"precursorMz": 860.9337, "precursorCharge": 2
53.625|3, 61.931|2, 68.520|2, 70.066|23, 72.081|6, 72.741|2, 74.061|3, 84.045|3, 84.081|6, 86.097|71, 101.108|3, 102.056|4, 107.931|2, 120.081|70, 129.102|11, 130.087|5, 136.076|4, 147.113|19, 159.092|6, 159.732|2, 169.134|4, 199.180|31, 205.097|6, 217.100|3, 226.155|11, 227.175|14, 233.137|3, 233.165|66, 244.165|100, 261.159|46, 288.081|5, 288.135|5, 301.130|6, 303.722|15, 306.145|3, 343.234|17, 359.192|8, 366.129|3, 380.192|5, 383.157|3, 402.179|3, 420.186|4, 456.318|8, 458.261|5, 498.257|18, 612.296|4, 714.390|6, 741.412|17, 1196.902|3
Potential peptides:
#1 FLFGTNWNPSVVDPK (probable, 90%)
Precursor error: -5.3 ppm; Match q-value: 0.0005; Organism: Fructobacillus tropaeoli
Fragment ions: 244.17 (y2+), 86.10 (imm(L/I)), 120.08 (imm(F)), 233.17 (a2+), 261.16 (b2+), 70.07 (imm(P)), 147.11 (y1+), 498.26 (internal-PSVVD), 741.41 (y7+), 129.10 (y1-H2O+), 226.16 (y2-H2O+), 359.19 (y3+), 301.13 (internal-NW), 84.08 (imm(K-NH3)), 72.08 (imm(V)), 159.09 (imm(W)), 205.10 (internal-FG), 288.14 (internal-FGT-H2O), 458.26 (y4+), 130.09 (y1-NH3+), 420.19 (internal-FGTN), 402.18 (internal-TNW), 306.15 (internal-FGT), 74.06 (imm(T)), 101.11 (imm(K))

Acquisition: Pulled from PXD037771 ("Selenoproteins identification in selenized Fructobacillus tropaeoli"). The sample comes from Fructobacillus tropaeoli. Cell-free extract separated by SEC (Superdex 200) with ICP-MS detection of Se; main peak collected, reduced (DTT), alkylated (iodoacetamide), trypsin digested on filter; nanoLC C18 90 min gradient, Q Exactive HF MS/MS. Conditions of this sample: strain: CRL 2034; material: cell-free extract; medium: MRSf; time: 24 h growth; extract: size-exclusion chromatography selenium peak fraction, trypsin digest. The sample was digested using trypsin. The spectra come from Q Exactive HF, and fragmentation was by HCD.